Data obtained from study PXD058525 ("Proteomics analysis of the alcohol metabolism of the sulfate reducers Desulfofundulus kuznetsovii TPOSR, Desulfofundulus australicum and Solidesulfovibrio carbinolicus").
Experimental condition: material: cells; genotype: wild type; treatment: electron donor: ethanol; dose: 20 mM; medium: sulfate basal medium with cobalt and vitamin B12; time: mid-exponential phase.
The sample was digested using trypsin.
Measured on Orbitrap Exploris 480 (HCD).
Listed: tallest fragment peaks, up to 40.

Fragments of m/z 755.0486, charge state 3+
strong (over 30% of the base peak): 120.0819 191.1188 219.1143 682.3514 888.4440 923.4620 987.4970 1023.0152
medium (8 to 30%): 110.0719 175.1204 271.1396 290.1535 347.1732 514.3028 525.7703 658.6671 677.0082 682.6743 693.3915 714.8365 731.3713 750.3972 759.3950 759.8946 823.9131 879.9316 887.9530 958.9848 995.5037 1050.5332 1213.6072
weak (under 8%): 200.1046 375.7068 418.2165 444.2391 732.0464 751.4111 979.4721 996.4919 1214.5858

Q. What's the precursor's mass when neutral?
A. The m/z less the proton mass (1.00728), all multiplied by 3, is 2262.124 Da.

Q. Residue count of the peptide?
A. Residues: 21.

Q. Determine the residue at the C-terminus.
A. R (arginine).

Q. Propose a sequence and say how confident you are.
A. AFAGAAQEVRPDYHGPQGHVR (almost certain, 99%)

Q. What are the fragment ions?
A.
175.12	y1
693.39	y6
375.71	y7²⁺
444.24	y8²⁺
1050.53	y9
525.77	y9²⁺
759.40	y13²⁺
823.91	y14²⁺
887.95	y15²⁺
923.46	y16²⁺
958.98	y17²⁺
987.50	y18²⁺
658.67	y18³⁺
1023.02	y19²⁺
731.37	y20³⁺
219.11	b2
290.15	b3
347.17	b4
418.22	b5
1213.61	b12
191.12	a2
200.10	internal-AQ
110.07	H immonium
120.08	F immonium
759.89	y13²⁺+i